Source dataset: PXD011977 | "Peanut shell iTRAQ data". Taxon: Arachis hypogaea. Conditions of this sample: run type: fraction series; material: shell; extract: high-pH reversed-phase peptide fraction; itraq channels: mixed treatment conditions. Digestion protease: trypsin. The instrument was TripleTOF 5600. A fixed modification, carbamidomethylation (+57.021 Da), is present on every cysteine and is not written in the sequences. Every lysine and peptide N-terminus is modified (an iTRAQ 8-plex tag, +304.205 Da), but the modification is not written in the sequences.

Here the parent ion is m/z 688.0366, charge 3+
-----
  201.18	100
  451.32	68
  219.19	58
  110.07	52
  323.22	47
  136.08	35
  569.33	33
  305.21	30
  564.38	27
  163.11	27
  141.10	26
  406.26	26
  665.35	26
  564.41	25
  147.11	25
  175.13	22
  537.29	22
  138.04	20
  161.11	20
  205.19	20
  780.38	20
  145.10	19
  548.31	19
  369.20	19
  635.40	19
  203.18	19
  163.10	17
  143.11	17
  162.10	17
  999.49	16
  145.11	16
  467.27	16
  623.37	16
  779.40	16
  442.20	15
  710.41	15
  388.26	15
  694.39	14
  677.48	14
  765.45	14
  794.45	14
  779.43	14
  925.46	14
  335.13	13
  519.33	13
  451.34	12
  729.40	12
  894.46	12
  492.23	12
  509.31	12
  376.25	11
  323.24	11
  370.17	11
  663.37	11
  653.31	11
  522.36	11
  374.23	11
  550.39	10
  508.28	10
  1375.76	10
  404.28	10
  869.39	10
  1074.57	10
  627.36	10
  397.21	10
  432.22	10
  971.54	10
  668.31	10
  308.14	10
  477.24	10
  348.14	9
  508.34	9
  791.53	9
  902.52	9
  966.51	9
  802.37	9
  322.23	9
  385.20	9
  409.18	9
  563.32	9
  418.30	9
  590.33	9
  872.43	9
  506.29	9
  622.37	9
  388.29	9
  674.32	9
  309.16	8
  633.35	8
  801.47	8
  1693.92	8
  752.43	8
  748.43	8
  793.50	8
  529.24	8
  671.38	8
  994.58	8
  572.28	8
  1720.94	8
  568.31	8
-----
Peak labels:
- 136.08: imm. Y
- 305.21: intact tag
- 406.26: b1
- 451.32: y1
- 509.31: a2
- 537.29: b2
- 633.35: y9-H2O^2+
- 665.35: b3
- 677.48: y3
- 779.40: b4
- 791.53: y4
- 999.49: b6
Match: TMQNYGGSQNILK
Chance of being right: 0.99
Close rivals: none
PTMs: only the fixed ones
Precursor error: -12.5 ppm
Bond coverage: 8 of 12
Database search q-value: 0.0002
Order not fixed by the main ion series: Y5-G6, G7-Q9